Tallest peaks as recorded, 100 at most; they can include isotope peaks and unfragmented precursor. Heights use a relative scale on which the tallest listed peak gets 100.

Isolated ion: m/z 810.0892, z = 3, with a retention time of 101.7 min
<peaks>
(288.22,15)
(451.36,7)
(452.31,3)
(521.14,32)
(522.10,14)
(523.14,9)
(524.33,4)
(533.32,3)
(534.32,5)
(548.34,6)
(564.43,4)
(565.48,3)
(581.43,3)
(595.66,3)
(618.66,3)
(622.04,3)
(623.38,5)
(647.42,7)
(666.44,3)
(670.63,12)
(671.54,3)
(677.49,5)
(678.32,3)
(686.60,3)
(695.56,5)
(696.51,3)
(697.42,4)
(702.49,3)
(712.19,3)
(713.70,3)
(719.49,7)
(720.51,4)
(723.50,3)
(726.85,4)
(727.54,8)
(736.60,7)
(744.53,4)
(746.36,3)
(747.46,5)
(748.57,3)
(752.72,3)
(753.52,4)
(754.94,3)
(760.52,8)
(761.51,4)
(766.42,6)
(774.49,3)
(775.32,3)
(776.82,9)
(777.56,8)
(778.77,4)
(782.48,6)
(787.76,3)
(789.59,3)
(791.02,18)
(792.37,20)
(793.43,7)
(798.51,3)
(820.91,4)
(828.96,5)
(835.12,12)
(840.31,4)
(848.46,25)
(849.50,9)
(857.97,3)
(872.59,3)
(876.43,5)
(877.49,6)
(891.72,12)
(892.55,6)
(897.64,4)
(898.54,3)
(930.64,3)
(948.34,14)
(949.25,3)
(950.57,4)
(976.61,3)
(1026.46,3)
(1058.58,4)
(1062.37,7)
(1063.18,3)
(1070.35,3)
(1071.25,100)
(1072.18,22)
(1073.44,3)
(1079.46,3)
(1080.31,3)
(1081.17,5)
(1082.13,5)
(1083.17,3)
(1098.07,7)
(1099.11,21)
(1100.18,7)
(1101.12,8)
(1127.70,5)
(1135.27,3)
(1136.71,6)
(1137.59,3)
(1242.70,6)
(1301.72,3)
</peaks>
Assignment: (+304.21)-Q(+0.98)VWEPLQDTEHLIMDLR
Conf.: 0.95
Mods: a TMTpro tag on the N-terminus and deamidation on Q1
Elemental formula: C102[13C]7H171N25[15N]2O33S
Monoisotopic mass: 2427.2429 Da
Precursor error: +1.2 ppm
Matched intensity: 37%
Bonds covered: 11 of 16
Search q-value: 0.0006
Protein: Retinol-binding protein 3 (RBP3, P10745)
Residues: 463-479
Species: Homo sapiens
Order taken from the database: Q1-V2, P5-L6, T9-E10, M14-D15, L16-R17
Ions assigned: 288.22 -> y2, 533.32 -> b2, 534.32 -> y4, 647.42 -> y5, 719.49 -> b3, 720.51 -> b3 isotope, 760.52 -> y6, 761.51 -> y6 isotope, 791.02 -> y13++, 835.12 -> b11++, 848.46 -> b4, 849.50 -> b4 isotope, 891.72 -> b12++, 897.64 -> y7, 898.54 -> y7 isotope, 948.34 -> b13++ or y15++, 1058.58 -> b6, 1071.25 -> b15++, 1242.70 -> y10, 1301.72 -> b8

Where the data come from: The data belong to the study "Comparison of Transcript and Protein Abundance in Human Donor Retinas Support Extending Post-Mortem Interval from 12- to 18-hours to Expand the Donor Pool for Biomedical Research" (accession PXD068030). Material from Homo sapiens was analysed. Sample conditions: material: retina (macular punch inferior to fovea); mixed in multiplex: post-mortem interval 12 h and 18 h, 7 donors; fraction: high pH fraction 22% acetonitrile. The proteins were cleaved with trypsin. For these measurements the instrument was Orbitrap Eclipse and fragmentation was done by CID. Low-resolution MS/MS; allow 0.5 m/z on fragment masses.